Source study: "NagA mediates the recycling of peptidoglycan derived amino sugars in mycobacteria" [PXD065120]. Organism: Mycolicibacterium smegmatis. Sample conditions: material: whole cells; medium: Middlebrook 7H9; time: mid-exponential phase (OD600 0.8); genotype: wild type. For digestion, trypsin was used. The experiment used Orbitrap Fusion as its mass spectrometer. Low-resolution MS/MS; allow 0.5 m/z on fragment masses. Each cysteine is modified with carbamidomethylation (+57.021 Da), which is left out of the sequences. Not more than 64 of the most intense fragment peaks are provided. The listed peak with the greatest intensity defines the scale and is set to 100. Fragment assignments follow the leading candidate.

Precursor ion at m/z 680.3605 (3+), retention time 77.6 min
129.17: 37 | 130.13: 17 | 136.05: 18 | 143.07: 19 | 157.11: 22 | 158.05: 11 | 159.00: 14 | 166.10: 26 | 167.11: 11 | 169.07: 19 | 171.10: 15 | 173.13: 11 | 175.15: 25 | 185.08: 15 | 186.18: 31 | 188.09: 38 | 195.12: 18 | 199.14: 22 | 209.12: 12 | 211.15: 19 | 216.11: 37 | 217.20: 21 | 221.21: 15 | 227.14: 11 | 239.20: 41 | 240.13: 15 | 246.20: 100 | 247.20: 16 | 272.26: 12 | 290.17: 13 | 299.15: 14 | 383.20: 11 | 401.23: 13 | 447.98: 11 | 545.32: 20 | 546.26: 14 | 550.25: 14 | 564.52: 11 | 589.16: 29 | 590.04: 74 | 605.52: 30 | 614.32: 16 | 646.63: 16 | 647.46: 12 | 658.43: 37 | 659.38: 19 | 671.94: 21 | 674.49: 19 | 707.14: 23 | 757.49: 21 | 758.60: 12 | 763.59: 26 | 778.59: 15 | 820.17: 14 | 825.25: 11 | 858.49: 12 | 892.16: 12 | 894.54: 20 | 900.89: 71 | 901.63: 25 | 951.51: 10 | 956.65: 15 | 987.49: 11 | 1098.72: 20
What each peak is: y1 +R 175.15, y2 +A 246.20, y5 +ALD 545.32, y6 +I 658.43, y7 +V 757.49, y8 +H 894.54, y10 +GF 1098.72, y11²⁺ +Q 614.32, y13²⁺ +AD 707.14, y14²⁺ +L 763.59, y15²⁺ +I 820.17, y16³⁺ +Q 590.04, b2 +NT 216.11, b4 +GQ 401.23, y1-H2O 157.11, b2-NH3 199.14, b4-H2O 383.20, b11-H2O²⁺ 564.52, a2 188.09, y8²⁺ or y12³⁺ 447.98, parent-H2O³⁺ 674.49, y6 13C 659.38, y7 13C 758.60
Suggested sequence: NTGQILADQGFHVIALDAR
Conf.: confident, 99%
Lower-ranked matches: none
PTMs: none
Monoisotopic mass: 2038.0596 Da
Mass error: +0.0 ppm
Share of listed intensity explained: 44%
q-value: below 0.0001
Order not shown by the fragments: N1-T2, A7-D8, G10-F11, A15-D17